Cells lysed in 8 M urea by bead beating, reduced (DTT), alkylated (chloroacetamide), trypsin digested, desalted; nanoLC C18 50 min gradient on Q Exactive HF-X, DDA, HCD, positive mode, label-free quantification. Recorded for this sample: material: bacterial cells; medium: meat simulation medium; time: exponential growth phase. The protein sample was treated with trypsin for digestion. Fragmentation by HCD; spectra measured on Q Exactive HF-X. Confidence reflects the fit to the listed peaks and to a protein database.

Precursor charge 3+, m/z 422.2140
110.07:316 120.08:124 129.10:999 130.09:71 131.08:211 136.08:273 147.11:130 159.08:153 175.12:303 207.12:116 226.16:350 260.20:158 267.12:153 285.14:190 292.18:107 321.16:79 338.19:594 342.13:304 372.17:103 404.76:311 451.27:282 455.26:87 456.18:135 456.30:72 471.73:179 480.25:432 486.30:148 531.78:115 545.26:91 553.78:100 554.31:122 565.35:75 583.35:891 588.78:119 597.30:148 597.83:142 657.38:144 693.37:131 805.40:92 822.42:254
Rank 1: ASFHENQIYR (firm)
Mass error: +16.2 ppm; Intensity explained: 46%; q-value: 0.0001; Species: Carnobacterium divergens; Stretches of unproven order: N6-Q7
Assigned peaks: {"110.07": "Imm-H", "120.08": "Imm-F", "131.08": "a2", "136.08": "Imm-Y", "159.08": "b2", "175.12": "y1", "285.14": "FH internal", "321.16": "y2-NH3", "338.19": "y2", "372.17": "SFH internal", "451.27": "y3", "471.73": "y7-NH3²⁺", "480.25": "y7²⁺", "553.78": "y8²⁺", "588.78": "y9-NH3²⁺", "597.30": "y9²⁺", "693.37": "y5", "805.40": "y6-NH3", "822.42": "y6"}